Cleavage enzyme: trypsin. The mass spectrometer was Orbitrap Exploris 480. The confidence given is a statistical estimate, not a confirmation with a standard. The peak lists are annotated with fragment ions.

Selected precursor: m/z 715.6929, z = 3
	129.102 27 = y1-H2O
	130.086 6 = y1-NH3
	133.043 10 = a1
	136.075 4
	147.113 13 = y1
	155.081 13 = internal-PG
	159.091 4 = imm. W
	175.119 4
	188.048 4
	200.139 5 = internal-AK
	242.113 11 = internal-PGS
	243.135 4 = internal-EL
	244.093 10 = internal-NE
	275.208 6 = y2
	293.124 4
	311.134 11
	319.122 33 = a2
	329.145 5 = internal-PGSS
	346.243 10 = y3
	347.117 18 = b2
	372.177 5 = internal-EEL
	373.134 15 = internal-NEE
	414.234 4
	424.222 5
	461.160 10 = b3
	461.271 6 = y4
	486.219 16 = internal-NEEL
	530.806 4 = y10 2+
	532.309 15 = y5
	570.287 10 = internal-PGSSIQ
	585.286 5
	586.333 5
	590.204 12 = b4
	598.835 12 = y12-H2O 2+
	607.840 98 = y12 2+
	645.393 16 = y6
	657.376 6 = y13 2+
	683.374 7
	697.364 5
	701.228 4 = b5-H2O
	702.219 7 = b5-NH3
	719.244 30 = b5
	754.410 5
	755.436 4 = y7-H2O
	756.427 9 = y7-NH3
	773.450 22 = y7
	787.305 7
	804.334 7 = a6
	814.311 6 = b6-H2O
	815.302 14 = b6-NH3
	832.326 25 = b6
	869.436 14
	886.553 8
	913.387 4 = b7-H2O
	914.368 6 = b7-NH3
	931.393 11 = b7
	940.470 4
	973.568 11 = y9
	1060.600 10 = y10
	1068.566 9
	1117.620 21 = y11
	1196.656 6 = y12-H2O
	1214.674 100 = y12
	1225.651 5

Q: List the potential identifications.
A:
- C[Carbamidomethyl]WNEELVPGSSIQIADAKK | 99%

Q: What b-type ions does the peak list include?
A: b2, b3, b4, b5, b6 and b7.

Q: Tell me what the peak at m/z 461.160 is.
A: m/z 461.160 represents b3, namely the first 3 residues (CWN), charge 1+.